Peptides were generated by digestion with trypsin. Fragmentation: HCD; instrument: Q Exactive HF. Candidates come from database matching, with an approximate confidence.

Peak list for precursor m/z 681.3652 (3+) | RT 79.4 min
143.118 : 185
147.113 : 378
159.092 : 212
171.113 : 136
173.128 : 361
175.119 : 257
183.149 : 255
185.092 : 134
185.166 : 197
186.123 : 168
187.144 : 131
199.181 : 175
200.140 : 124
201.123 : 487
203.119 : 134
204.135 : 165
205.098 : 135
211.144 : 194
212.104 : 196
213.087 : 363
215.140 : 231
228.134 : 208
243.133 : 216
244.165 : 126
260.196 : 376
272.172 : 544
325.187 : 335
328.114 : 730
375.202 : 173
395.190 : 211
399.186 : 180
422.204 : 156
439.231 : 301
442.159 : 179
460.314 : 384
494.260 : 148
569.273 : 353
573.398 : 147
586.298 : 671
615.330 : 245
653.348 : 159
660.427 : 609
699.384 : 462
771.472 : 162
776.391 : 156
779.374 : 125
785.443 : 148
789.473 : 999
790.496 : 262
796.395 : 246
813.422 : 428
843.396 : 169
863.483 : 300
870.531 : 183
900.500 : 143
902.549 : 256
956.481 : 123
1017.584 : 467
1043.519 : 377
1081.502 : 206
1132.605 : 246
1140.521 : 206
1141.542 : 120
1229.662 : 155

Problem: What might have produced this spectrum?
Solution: NPLNFINPN[+0.9840]DIESISILK
Conf.: confident

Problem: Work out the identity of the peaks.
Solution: {"y1": 147.11, "int(SI-CO)": 173.13, "int(PL-CO)": 183.15, "int(PN[+0.9840]-CO)": 185.09, "y3 2+": 187.14, "int(LN-CO)": 200.14, "int(SI)": 201.12, "int(PL)": 211.14, "b2": 212.10, "int(PN[+0.9840])": 213.09, "int(IE-CO)": 215.14, "int(LN)": 228.13, "int(IE)": 243.13, "y2": 260.20, "b3": 325.19, "int(PN[+0.9840]D)": 328.11, "int(LNF)": 375.20, "b4-NH3": 422.20, "b4": 439.23, "int(NPN[+0.9840]D)": 442.16, "y4": 460.31, "b5-NH3": 569.27, "y5": 573.40, "b5": 586.30, "y11 2+": 615.33, "y6": 660.43, "b6": 699.38, "y7-H2O": 771.47, "y7": 789.47, "b7-NH3": 796.40, "b7": 813.42, "y8": 902.55, "y9": 1017.58, "y10": 1132.61, "b10": 1140.52, "y11": 1229.66}

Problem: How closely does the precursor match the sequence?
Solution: theoretical_mz=681.3650; error=+0.3 ppm.

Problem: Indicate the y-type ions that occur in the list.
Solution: y1, y2, y3, y4, y5, y6, y7, y8, y9, y10 and y11.

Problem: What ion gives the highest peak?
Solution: The m/z 789.473 peak is y7, meaning the last 7 residues (ESISILK), charge 1+.

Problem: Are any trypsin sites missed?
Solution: Missed sites: 0.